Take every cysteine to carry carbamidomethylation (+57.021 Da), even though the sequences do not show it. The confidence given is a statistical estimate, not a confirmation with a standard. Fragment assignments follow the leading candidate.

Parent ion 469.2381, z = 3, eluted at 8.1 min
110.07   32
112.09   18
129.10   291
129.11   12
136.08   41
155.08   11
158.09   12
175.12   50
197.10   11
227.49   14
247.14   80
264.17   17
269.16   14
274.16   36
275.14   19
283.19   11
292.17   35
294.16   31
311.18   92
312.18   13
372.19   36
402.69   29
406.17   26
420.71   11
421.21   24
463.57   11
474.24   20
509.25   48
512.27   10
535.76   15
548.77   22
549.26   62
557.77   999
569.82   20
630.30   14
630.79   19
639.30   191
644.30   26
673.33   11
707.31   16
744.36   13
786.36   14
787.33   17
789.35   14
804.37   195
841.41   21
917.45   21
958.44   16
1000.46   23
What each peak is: 175.12 y1 | 707.31 y6 | 804.37 y7 | 402.69 y7++ | 509.25 y9++ | 557.77 y10++ | 372.19 y10+++ | 639.30 y11++ | 292.17 b2 | 158.09 y1-NH3 | 786.36 y7-H2O | 787.33 y7-NH3 | 1000.46 y9-NH3 | 548.77 y10-H2O++ | 549.26 y10-NH3++ | 630.30 y11-H2O++ | 630.79 y11-NH3++ | 274.16 b2-H2O | 275.14 b2-NH3 | 264.17 a2 | 155.08 int PG | 311.18 int PGR | 474.24 int YPGR | 112.09 Imm-R-NH3 | 129.11 Imm-R | 136.08 Imm-Y
Matches:
* KYPGRPPSCTSR (confidence 99%)
Mods: only the fixed ones | Elemental formula: C59H96N20O18S | Calculated monoisotopic mass: 1404.6932 Da | Cleavages seen: 6 of 11 | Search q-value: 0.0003 | Observed mass: 1404.692 Da

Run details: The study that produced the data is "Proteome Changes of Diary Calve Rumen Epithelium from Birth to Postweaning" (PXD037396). The sample was prepared from Bos taurus. Experimental condition: strain: Holstein; material: rumen epithelium. Proteins were cut into peptides with trypsin. The mass spectrometer used was Q Exactive HF, with HCD as the fragmentation method.